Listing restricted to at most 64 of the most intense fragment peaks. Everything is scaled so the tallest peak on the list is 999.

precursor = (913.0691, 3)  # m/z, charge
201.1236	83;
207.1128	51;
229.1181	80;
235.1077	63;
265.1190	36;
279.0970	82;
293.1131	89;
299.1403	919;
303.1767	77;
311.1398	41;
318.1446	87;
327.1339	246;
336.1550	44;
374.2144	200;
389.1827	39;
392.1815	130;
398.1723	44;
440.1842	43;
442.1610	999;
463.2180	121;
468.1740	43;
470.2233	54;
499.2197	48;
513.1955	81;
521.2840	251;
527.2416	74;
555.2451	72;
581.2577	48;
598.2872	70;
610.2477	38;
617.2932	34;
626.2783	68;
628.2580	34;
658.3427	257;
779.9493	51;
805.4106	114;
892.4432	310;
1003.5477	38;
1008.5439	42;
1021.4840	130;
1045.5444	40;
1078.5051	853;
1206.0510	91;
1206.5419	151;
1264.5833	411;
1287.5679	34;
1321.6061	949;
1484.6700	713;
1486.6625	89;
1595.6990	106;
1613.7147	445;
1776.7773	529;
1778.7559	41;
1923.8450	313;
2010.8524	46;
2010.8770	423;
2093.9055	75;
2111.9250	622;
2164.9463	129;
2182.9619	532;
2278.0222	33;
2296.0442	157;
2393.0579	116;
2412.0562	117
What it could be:
1. YYDLATSFYEYGWGESFHFAQR | high, 99%
Calculated mass: 2736.1921 Da | Share of listed intensity explained: 92% | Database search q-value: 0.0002 | Neutral mass: 2736.185 Da | Residues whose order the peaks leave open: Q21-R22
Interpreted peaks: 303.1767 -> y2, 374.2144 -> y3, 521.2840 -> y4, 658.3427 -> y5, 805.4106 -> y6, 892.4432 -> y7, 1021.4840 -> y8, 1078.5051 -> y9, 1264.5833 -> y10, 1321.6061 -> y11, 1484.6700 -> y12, 1613.7147 -> y13, 1776.7773 -> y14, 1923.8450 -> y15, 2010.8770 -> y16, 2111.9250 -> y17, 2182.9619 -> y18, 2296.0442 -> y19, 1206.0510 -> y20^2+, 1287.5679 -> y21^2+, 327.1339 -> b2, 442.1610 -> b3, 555.2451 -> b4, 626.2783 -> b5, 1595.6990 -> y13-H2O, 2093.9055 -> y17-H2O, 2164.9463 -> y18-H2O, 2278.0222 -> y19-H2O, 2393.0579 -> y20-H2O, 299.1403 -> a2, 598.2872 -> a5, 201.1236 -> DL-CO internal, 207.1128 -> SF-CO internal, 229.1181 -> DL internal, 235.1077 -> SF internal, 265.1190 -> YE-CO internal, 279.0970 -> YD internal, 293.1131 -> YE internal, 311.1398 -> FY internal, 318.1446 -> TSF-H2O internal, 336.1550 -> TSF internal, 392.1815 -> YDL internal, 398.1723 -> SFY internal, 440.1842 -> FYE internal, 463.2180 -> YDLA internal, 499.2197 -> TSFY internal, 513.1955 -> YEYG internal

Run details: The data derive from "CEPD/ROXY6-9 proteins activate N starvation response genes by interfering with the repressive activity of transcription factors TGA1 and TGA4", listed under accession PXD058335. This sample is of Arabidopsis thaliana origin. Sample conditions: strain: Col-0; material: root; treatment: biotin 150 µM, 1 h; extract: streptavidin pull-down of biotinylated proteins. Enzyme used for proteolysis: trypsin. Data acquired on Q Exactive HF. Where isotope peaks gave a fragment's charge, it was converted to its singly charged m/z.